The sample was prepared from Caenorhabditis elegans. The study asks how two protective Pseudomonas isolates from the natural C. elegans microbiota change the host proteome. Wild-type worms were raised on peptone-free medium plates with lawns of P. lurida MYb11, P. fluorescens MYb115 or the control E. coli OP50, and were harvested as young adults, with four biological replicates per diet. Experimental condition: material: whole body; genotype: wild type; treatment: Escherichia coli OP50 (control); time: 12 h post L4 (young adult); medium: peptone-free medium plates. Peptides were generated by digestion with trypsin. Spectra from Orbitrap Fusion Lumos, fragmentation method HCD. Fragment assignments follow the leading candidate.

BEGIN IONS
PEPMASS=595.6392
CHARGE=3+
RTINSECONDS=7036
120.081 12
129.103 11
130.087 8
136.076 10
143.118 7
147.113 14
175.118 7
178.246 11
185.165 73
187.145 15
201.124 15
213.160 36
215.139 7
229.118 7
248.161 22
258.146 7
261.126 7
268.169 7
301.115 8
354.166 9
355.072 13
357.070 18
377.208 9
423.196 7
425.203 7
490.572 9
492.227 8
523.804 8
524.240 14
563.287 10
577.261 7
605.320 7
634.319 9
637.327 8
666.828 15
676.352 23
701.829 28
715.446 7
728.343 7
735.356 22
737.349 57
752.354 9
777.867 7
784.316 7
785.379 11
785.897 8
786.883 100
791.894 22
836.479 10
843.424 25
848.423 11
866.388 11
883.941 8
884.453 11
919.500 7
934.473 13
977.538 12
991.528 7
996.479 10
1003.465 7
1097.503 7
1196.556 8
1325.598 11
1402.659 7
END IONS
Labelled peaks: 120.081 (immonium F); 129.103 (y1-H2O); 130.087 (y1-NH3); 147.113 (y1); 185.165 (a2); 201.124 (internal LD-CO); 213.160 (b2); 229.118 (internal LD); 248.161 (y2); 258.146 (internal VAS); 377.208 (y3); 492.227 (y4); 605.320 (y5); 676.352 (y6); 701.829 (y12²⁺); 728.343 (y13-H2O²⁺); 737.349 (y13²⁺); 786.883 (y14²⁺); 843.424 (y15²⁺); 996.479 (b9); 1402.659 (y12)
Shortlist:
  VLVASNFNEIALDETK plus a sodium ion in place of a proton (+21.982 Da), site not determined (good, 90%)
From protein: Protein disulfide-isomerase 1 (pdi-1, Q17967)
Residues: 367-382
Protein's organism: Caenorhabditis elegans
Neutral mass: 1783.896 Da